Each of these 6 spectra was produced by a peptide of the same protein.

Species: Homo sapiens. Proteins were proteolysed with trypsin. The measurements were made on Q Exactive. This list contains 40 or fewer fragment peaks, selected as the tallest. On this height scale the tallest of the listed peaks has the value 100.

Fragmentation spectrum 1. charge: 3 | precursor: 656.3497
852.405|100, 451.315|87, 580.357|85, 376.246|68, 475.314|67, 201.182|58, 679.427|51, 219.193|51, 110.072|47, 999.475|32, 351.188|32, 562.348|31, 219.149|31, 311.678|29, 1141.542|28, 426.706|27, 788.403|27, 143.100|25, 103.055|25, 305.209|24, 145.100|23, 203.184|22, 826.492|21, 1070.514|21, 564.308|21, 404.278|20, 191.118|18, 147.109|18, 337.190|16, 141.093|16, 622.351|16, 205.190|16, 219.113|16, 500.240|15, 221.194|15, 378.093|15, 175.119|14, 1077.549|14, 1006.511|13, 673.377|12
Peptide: (+304.21)-AVM(+15.99)DDFAAFVEK(+304.21)
Estimated confidence: 0.99
Close rivals: none
Ion assignments:
451.315 → y1
580.357 → y2
679.427 → y3
826.492 → y4
376.246 → b1
475.314 → b2
622.351 → b3
852.405 → b5
999.475 → b6
1070.514 → b7
1141.542 → b8
562.348 → y2-H2O
673.377 → b4-CH4SO
788.403 → b5-CH4SO
1006.511 → b7-CH4SO
1077.549 → b8-CH4SO
191.118 → int. FA-CO
219.113 → int. FA
378.093 → int. M(+15.99)DD
305.209 → intact tag

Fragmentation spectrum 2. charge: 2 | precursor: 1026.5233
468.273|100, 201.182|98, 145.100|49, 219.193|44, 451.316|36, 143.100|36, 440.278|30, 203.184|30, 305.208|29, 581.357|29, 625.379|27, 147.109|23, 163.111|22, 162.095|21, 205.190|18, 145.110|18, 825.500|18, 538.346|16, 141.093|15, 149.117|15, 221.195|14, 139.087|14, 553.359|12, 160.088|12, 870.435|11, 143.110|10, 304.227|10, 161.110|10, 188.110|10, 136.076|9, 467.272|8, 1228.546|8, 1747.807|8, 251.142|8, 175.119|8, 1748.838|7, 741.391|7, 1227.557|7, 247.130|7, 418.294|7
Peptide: (+304.21)-YIC(+57.02)ENQDSISSK(+304.21)
Estimated confidence: 0.99
Close rivals: none
Ion assignments:
451.316 → y1
538.346 → y2
625.379 → y3
825.500 → y5
468.273 → b1
581.357 → b2
741.391 → b3
870.435 → b4
1227.557 → b7
440.278 → a1
553.359 → a2
136.076 → imm Y
305.208 → intact tag

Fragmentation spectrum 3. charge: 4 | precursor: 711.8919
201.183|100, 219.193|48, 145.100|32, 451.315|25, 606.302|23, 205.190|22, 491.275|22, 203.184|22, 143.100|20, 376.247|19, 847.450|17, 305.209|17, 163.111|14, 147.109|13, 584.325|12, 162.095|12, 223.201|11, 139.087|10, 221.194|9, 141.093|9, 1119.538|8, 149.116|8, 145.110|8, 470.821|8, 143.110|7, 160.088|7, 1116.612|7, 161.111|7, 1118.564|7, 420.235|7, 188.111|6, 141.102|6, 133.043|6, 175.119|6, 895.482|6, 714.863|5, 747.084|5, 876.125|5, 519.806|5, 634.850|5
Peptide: (+304.21)-ADDK(+304.21)ETC(+57.02)FAEEGK(+304.21)K(+304.21)
Estimated confidence: 0.99
Close rivals: none
Ion assignments:
451.315 → y1
470.821 → y3(2+)
747.084 → y11(3+)
376.247 → b1
491.275 → b2
606.302 → b3
519.806 → b4(2+)
584.325 → b5(2+)
634.850 → b6(2+)
714.863 → b7(2+)
133.043 → imm C(cam)
305.209 → intact tag

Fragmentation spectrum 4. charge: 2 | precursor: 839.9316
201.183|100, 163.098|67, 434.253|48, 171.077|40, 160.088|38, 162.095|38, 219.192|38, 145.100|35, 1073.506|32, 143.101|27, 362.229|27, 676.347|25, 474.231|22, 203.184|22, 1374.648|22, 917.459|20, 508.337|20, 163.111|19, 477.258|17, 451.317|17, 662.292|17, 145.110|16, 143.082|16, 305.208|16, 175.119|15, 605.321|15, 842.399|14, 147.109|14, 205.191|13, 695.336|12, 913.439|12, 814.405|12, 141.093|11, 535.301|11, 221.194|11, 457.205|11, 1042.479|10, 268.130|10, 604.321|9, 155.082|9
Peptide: (+304.21)-ETC(+57.02)FAEEGK(+304.21)
Estimated confidence: 0.99
Close rivals: none
Ion assignments:
451.317 → y1
508.337 → y2
434.253 → b1
535.301 → b2
695.336 → b3
842.399 → b4
913.439 → b5
1042.479 → b6
814.405 → a4

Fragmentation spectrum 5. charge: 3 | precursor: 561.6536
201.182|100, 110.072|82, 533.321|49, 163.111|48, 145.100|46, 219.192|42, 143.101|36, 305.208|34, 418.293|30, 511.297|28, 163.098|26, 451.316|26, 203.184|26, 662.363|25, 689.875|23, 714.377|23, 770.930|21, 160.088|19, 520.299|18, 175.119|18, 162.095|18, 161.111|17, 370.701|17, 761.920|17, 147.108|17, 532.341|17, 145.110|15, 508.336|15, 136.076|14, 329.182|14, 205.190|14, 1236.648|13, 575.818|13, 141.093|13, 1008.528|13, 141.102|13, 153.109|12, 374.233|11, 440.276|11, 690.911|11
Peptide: (+304.21)-LDELRDEGK(+304.21)
Estimated confidence: 0.99
Close rivals: none
Ion assignments:
451.316 → y1
508.336 → y2
511.297 → y6(2+)
575.818 → y7(2+)
418.293 → b1
533.321 → b2
662.363 → b3
305.208 → intact tag

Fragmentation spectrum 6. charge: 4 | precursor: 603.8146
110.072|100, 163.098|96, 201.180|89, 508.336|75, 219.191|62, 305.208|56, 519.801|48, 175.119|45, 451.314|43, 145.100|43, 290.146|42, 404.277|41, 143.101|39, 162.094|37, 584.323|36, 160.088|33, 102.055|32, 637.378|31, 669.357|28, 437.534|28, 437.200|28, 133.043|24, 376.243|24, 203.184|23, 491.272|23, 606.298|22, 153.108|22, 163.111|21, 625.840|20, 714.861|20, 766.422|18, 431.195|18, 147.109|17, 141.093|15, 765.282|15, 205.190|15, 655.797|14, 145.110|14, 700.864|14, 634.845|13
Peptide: (+304.21)-ADDK(+304.21)ETC(+57.02)FAEEGK(+304.21)
Estimated confidence: 0.99
Close rivals: none
Ion assignments:
451.314 → y1
508.336 → y2
637.378 → y3
766.422 → y4
376.243 → b1
491.272 → b2
606.298 → b3
519.801 → b4(2+)
584.323 → b5(2+)
634.845 → b6(2+)
714.861 → b7(2+)
625.840 → b6-H2O(2+)
102.055 → imm E
133.043 → imm C(cam)
305.208 → intact tag

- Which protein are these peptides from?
  Albumin (ALB, P02768).

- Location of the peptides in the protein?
  LDELRDEGK (206-214), YICENQDSISSK (287-298), AVMDDFAAFVEK (570-581), ADDKETCFAEEGK (585-597), ADDKETCFAEEGKK (585-598), ETCFAEEGK (589-597).

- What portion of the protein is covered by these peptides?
  Sequence coverage: 47/609 residues, 8%.